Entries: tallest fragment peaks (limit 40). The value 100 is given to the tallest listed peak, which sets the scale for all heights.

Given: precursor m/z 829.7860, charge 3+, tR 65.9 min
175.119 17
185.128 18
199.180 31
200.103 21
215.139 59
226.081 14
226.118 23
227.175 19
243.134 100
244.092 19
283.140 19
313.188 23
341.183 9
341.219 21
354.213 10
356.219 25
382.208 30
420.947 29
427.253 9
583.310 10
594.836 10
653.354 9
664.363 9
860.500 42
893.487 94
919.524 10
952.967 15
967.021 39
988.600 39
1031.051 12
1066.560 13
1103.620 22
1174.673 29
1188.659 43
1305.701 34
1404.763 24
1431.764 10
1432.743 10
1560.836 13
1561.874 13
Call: LEIAQFPQGVVMADKPTQFLVR
Certainty: 0.99
Calculated mass: 2486.3356 Da
Matched intensity: 73%
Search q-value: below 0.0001
Measured neutral mass: 2486.336 Da
Order not fixed by the main ion series: L1-E2, P7-Q8, G9-V10, P16-V21
Fragment matches:
  175.119 y1
  860.500 y7
  988.600 y8
  1103.620 y9
  1174.673 y10
  1305.701 y11
  653.354 y11^2+
  1404.763 y12
  1560.836 y14
  893.487 y16^2+
  967.021 y17^2+
  1031.051 y18^2+
  1066.560 y19^2+
  243.134 b2
  356.219 b3
  427.253 b4
  215.139 a2
  185.128 IA internal
  200.103 AQ internal
  226.118 PQ internal
  283.140 PQG internal
  313.188 IAQ internal
  341.183 DKP internal
  382.208 PQGV internal

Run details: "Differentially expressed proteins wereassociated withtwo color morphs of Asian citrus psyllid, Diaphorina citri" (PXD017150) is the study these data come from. Organism(s): Diaphorina citri. The protease here was trypsin. What were the spectra measured on? Q Exactive.